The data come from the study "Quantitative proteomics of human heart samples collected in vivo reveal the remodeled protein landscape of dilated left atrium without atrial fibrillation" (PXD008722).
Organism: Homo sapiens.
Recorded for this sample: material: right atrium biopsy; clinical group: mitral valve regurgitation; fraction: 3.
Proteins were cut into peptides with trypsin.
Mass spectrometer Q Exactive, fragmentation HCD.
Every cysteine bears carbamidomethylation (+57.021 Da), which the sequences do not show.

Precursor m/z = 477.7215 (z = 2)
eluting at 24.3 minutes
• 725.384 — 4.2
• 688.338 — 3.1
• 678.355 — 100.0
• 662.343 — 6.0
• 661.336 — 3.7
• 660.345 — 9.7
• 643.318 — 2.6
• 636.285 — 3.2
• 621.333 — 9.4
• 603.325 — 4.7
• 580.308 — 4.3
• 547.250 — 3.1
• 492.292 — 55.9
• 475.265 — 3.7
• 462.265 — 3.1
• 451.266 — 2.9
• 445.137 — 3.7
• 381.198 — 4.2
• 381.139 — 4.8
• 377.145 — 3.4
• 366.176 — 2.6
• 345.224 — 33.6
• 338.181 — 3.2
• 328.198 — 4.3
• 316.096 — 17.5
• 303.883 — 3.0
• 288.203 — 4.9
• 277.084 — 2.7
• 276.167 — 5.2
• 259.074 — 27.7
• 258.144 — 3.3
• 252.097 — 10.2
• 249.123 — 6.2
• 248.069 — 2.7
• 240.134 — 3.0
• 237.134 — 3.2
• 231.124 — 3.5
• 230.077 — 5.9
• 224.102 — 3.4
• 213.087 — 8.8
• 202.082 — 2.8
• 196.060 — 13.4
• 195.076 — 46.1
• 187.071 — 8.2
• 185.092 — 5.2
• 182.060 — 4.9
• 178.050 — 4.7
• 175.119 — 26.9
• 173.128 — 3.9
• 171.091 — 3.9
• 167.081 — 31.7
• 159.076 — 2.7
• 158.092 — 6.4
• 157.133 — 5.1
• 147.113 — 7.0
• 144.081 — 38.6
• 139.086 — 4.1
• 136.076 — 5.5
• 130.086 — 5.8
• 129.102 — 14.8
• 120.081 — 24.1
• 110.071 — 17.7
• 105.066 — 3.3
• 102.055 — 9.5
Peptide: EM[Oxidation]GEFGLR
Conf.: 99%
Lower-ranked matches: none close
PTMs: oxidation on M2 | Monoisotopic mass: 953.4277 Da | Error: +0.8 ppm | Share of listed intensity explained: 53% | Backbone bonds with an ion: 6 of 7 | Taxon: Homo sapiens | Measured neutral mass: 953.428 Da
Peak assignments: 102.055 a(1); 120.081 imm. F; 158.092 y(1)-17; 159.076 int GE-28; 175.119 y(1); 187.071 int GE; 213.087 b(2)-64; 259.074 b(2)-18; 277.084 b(2); 288.203 y(2); 316.096 b(3)-18; 328.198 y(3)-17; 345.224 y(3); 445.137 b(4)-18; 475.265 y(4)-17; 492.292 y(4); 603.325 y(5)-18; 621.333 y(5); 660.345 y(6)-18; 678.355 y(6)